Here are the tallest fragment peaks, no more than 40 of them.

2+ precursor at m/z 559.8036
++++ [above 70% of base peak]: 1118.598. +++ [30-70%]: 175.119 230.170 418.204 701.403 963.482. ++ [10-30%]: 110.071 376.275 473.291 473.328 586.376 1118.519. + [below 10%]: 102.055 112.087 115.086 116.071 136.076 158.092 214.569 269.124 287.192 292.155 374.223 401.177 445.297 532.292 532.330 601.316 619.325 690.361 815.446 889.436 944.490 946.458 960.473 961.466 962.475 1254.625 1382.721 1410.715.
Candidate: [+229.1629]-GSVLDNER
Probability correct: 99%
Close rivals: none in contention
Mods: a TMT 6/10/11-plex tag on the N-terminus | Intensity explained: 62% | Cleavages seen: 7 of 7 | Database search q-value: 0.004 | Protein match: Ras GTPase-activating-like protein IQGAP1 (IQGAP1, P46940) | Residues: 18-25 | Precursor neutral mass: 1117.593 Da
Assigned peaks: y1 at 175.119; y3 at 418.204; b1 at 287.192; b2 at 374.223; b3 at 473.291; b4 at 586.376; b5 at 701.403; b6 at 815.446; b7 at 944.490; y1-NH3 at 158.092; y3-NH3 at 401.177; a3 at 445.297; prec at 1118.598; immonium E at 102.055; immonium R-NH3 at 112.087; whole tag at 230.170

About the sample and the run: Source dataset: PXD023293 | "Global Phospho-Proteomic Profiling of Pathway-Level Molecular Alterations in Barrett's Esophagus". The origin of the sample is Homo sapiens. Sample details: material: esophageal biopsy; multiplexed: Barrett's esophagus, paired adjacent normal and non-Barrett's control biopsies. Enzyme used for proteolysis: trypsin. The mass spectrometer was Q Exactive HF-X. Fragment m/z values are singly charged equivalents where a charge could be assigned, and as recorded otherwise.